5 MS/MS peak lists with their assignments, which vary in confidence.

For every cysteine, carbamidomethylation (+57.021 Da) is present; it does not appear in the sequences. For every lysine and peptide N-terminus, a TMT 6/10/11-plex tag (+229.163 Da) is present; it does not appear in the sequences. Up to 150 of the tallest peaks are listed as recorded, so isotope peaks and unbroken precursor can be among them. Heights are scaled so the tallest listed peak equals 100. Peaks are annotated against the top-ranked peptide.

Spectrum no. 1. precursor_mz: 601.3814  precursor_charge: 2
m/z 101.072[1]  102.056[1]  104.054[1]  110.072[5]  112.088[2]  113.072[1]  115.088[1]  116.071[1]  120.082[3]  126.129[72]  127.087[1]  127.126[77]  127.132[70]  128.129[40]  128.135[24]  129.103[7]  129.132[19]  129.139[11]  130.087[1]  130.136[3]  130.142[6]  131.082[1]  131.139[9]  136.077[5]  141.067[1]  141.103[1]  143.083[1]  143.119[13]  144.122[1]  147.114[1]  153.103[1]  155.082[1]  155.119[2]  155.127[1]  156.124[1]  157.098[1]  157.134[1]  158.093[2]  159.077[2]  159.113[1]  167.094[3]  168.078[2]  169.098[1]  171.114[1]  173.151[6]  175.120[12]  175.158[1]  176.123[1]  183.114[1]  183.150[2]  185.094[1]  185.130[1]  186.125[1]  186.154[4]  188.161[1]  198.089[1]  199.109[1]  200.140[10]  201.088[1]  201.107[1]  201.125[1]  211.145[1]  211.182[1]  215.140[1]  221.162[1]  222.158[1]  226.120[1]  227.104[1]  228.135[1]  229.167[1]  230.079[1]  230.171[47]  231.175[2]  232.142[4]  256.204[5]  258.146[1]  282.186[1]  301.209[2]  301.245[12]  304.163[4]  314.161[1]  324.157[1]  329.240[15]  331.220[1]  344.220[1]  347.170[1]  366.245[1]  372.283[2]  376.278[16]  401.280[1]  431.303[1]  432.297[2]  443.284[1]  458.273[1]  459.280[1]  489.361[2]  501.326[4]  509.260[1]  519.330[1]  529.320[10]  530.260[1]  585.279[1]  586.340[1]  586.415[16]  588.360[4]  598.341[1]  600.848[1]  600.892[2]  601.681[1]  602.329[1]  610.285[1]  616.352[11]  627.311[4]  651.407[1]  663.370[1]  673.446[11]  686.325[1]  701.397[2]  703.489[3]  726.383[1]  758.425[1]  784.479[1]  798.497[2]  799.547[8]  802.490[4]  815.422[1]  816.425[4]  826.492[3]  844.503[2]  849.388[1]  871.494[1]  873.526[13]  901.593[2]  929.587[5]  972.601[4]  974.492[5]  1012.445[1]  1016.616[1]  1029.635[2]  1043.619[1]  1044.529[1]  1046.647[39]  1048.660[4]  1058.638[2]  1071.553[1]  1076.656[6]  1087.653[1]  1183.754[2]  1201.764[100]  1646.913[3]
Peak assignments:
102.056,imm. E
126.129,reporter ion
127.126,reporter ion
127.132,reporter ion
128.129,reporter ion
128.135,reporter ion
129.132,reporter ion
129.139,reporter ion
130.136,reporter ion
130.142,reporter ion
131.139,reporter ion
230.171,tag ion
231.175,tag ion M+1
301.245,a1
329.240,b1
372.283,a2
376.278,y1
489.361,y2
501.326,a3
529.320,b3
586.415,y3
588.360,a4
598.341,b4-H2O
616.352,b4
673.446,y4
784.479,y5-H2O
798.497,a6
802.490,y5
826.492,b6
873.526,y6
1201.764,prec
Peptide: VAESPLK
Reliability: strong

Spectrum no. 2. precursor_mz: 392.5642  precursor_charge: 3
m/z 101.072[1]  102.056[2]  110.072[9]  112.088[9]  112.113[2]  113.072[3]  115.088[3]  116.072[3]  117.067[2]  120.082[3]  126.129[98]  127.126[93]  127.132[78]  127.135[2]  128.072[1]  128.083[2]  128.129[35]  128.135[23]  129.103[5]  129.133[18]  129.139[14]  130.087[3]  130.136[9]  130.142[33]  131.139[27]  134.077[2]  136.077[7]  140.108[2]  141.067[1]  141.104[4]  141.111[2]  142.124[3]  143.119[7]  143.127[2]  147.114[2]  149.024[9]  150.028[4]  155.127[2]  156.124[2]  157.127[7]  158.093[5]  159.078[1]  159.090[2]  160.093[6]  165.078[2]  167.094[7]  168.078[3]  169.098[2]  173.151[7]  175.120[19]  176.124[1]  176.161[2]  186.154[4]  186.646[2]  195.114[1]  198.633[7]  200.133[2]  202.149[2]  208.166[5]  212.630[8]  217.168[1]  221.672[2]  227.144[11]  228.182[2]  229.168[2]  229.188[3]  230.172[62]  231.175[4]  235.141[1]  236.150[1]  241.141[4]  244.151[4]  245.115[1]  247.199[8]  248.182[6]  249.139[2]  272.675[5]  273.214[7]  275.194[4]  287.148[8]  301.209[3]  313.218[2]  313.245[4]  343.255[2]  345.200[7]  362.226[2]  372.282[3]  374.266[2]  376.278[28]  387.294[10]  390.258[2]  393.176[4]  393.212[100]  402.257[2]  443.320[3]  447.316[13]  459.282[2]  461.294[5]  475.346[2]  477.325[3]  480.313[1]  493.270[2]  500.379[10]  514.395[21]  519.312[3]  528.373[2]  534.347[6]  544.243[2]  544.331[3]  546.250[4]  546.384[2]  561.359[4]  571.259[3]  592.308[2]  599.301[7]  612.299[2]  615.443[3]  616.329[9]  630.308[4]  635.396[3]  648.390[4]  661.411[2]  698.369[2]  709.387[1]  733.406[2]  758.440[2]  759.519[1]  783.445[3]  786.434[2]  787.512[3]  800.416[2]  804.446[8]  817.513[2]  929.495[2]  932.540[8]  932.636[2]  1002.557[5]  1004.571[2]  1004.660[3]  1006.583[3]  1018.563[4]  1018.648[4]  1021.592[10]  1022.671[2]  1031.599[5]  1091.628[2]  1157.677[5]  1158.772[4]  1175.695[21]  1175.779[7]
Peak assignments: no assignments
Peptide: no reliable match

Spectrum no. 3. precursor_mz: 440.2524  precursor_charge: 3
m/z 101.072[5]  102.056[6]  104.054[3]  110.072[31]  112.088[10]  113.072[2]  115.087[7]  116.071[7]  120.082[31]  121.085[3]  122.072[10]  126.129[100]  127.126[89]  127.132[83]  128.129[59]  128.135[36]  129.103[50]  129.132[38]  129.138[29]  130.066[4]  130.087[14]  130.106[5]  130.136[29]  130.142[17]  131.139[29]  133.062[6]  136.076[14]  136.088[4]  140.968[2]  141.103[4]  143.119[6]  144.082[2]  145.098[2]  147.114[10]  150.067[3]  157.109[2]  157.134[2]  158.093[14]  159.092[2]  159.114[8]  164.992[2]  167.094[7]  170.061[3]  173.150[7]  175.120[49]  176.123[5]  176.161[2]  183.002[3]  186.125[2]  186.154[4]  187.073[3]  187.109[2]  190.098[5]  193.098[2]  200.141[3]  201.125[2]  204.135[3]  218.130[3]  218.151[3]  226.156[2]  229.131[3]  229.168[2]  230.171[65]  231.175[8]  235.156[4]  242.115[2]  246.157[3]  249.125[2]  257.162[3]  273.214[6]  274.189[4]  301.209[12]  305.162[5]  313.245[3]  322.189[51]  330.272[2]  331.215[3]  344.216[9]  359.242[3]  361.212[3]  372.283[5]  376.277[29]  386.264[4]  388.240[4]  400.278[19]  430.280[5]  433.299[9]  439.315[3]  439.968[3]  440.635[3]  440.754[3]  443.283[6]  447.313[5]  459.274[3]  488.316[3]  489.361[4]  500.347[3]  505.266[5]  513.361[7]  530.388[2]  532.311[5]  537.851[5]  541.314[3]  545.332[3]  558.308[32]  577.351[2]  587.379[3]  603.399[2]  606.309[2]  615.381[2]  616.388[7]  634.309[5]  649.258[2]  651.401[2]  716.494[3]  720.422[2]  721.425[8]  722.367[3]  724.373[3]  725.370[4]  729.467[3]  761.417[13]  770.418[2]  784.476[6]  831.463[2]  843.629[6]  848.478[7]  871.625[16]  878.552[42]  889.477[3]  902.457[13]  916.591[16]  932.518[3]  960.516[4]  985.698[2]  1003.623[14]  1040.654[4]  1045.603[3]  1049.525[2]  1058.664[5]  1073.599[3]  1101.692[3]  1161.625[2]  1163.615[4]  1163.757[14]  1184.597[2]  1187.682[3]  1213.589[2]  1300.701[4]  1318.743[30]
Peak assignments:
101.072,imm. Q
112.088,imm. R-NH3
126.129,reporter ion
127.126,reporter ion
127.132,reporter ion
128.129,reporter ion
128.135,reporter ion
129.132,reporter ion
129.138,reporter ion
130.136,reporter ion
130.142,reporter ion
131.139,reporter ion
136.076,imm. Y
157.109,y1-H2O
158.093,y1-NH3
175.120,y1
176.123,y1 M+1
229.131,y2-NH3
230.171,tag ion
231.175,tag ion M+1
246.157,y2
359.242,y3
430.280,y4
532.311,b2-NH3
541.314,y5-NH3
761.417,b4
770.418,y7
889.477,b5
932.518,a6
960.516,b6
1045.603,a7
1073.599,b7
1318.743,prec
Peptide: YRPDQALAR
Reliability: moderate

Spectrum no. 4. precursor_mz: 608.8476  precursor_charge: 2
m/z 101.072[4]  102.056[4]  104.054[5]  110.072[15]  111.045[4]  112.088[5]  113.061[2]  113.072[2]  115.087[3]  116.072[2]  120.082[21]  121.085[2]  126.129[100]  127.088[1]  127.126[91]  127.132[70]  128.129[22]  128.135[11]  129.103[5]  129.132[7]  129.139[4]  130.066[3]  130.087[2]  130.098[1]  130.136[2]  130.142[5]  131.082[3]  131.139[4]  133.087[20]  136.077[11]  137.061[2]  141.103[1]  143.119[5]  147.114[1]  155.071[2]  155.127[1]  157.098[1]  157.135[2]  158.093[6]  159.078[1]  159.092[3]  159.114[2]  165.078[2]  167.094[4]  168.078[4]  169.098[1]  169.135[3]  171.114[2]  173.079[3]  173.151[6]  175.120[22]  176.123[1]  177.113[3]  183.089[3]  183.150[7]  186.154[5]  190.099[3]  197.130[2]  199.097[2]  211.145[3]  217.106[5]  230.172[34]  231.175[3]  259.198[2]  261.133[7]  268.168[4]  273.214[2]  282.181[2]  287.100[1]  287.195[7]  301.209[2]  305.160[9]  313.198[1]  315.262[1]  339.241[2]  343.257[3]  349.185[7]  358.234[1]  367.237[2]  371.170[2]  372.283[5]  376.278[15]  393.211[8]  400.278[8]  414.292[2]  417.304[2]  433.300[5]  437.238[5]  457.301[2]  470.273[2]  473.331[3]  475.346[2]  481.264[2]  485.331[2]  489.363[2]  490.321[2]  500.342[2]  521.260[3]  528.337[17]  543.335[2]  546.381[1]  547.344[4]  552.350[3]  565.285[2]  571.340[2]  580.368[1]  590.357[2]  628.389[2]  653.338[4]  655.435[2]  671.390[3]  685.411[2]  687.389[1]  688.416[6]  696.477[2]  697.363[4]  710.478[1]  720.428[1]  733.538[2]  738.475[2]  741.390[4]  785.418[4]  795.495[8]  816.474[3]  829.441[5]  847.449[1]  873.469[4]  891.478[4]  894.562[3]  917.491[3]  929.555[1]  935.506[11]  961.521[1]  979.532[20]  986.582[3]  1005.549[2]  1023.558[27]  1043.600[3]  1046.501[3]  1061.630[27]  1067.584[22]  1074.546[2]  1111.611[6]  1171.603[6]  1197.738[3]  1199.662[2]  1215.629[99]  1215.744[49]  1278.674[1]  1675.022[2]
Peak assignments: no assignments
Peptide: no peptide assigned

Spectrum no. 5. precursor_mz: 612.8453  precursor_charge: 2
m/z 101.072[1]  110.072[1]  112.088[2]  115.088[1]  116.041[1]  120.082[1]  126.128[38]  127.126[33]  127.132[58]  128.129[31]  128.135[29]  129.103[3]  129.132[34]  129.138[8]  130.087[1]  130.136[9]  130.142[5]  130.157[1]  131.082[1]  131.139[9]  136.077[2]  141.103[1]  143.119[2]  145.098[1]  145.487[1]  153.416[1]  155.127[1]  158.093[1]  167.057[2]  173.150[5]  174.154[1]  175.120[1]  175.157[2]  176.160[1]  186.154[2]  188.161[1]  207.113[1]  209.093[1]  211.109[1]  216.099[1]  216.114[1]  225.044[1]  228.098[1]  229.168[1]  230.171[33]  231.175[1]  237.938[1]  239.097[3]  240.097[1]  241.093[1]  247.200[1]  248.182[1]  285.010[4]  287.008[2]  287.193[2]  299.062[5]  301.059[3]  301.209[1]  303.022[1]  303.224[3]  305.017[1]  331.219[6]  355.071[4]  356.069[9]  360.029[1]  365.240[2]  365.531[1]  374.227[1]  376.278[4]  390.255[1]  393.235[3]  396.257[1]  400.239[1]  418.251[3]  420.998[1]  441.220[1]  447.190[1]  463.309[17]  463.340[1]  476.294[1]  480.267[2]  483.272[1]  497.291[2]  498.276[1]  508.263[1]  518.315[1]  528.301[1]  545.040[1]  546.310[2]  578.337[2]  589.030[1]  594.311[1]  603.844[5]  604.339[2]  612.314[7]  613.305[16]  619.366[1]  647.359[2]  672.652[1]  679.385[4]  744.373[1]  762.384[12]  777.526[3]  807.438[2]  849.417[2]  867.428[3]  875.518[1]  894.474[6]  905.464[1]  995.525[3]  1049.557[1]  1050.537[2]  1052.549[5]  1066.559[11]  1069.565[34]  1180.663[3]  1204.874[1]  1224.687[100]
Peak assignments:
101.072,imm. Q
126.128,reporter ion
127.126,reporter ion
127.132,reporter ion
128.129,reporter ion
128.135,reporter ion
129.132,reporter ion
129.138,reporter ion
130.136,reporter ion
130.142,reporter ion
131.139,reporter ion
230.171,tag ion
231.175,tag ion M+1
303.224,a1
331.219,b1
376.278,y1
390.255,a2
400.239,b2-H2O
418.251,b2
463.309,y2
518.315,a3
528.301,b3-H2O
546.310,b3
578.337,y3
603.844,prec-H2O(2+)
619.366,a4
647.359,b4
679.385,y4
744.373,b5-H2O
762.384,b5
807.438,y5
849.417,b6
894.474,y6
1224.687,prec
Peptide: TSQTDSK
Reliability: strong

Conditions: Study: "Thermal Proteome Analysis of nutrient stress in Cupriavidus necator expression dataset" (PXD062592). Origin (species): Cupriavidus necator H16. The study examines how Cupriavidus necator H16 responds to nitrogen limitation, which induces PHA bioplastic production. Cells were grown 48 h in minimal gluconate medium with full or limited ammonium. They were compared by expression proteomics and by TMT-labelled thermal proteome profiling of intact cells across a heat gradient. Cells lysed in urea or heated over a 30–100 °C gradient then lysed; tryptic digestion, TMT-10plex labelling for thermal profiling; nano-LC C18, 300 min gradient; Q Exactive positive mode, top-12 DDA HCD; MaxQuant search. Digestion of the proteins employed trypsin. Instrument for these spectra: Q Exactive. Multiply charged fragments may be listed at their singly charged m/z, since the data were charge-deconvoluted.